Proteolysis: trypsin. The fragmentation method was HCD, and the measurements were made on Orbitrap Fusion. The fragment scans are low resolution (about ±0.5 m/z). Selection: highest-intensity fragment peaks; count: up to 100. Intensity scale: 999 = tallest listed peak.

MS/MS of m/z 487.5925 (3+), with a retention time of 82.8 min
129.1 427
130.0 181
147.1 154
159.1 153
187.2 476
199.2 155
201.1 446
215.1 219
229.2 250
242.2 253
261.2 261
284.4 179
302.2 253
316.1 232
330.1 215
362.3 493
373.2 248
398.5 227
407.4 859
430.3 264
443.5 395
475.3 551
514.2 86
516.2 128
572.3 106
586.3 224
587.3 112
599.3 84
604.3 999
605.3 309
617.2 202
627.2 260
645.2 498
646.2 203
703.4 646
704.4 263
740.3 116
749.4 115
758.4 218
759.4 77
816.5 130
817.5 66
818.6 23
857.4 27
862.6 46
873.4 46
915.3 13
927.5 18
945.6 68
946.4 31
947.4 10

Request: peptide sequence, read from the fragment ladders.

Neutral mass 1459.756 Da (precursor m/z 487.5925, 3+).

We read the y series from the C-terminus, starting from water plus a proton (19.018):
y1 147.1: +128.1 = K/Q
y2 261.2: +114.1 = N
y3 362.3: +101.1 = T
y4 475.3: +113.0 = L/I
y5 604.3: +129.0 = E
y6 703.4: +99.1 = V
y7 816.5: +113.1 = L/I
y8 945.6: +129.1 = E
Last y -> MH+ (whole peptide): 515.2 = a stretch of undetermined residues

With a proton (1.007) as the starting point, the b ladder from the N-terminus reads:
b2 215.1: +214.1 = possibly D + V, or L/I + T (order not shown)
b3 330.1: +115.0 = D
b4 516.2: +186.1 = W
b5 645.2: +129.0 = E
b6 758.4: +113.2 = L/I
b7 857.4: +99.0 = V

Together the steps give <214.1>DWELVELTN(K/Q), with each open stretch written as its mass. L stands for leucine or isoleucine, which have the same mass.

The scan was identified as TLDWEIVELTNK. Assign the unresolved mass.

Gap 214.1 -> TL (214.132)
The peptide's calculated mass is 1459.756 Da.

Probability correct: 99%
Fragment assignments:
147.1  y1 +K
261.2  y2 +N
362.3  y3 +T
475.3  y4 +L
604.3  y5 +E
703.4  y6 +V
816.5  y7 +I
945.6  y8 +E
215.1  b2 +TL
330.1  b3 +D
516.2  b4 +W
645.2  b5 +E
758.4  b6 +I
857.4  b7 +V
129.1  y1-H2O
586.3  y5-H2O
627.2  b5-H2O
187.2  a2
302.2  a3
159.1  immonium W
605.3  y5 isotope
646.2  b5 isotope
704.4  y6 isotope
759.4  b6 isotope
817.5  y7 isotope
946.4  y8 isotope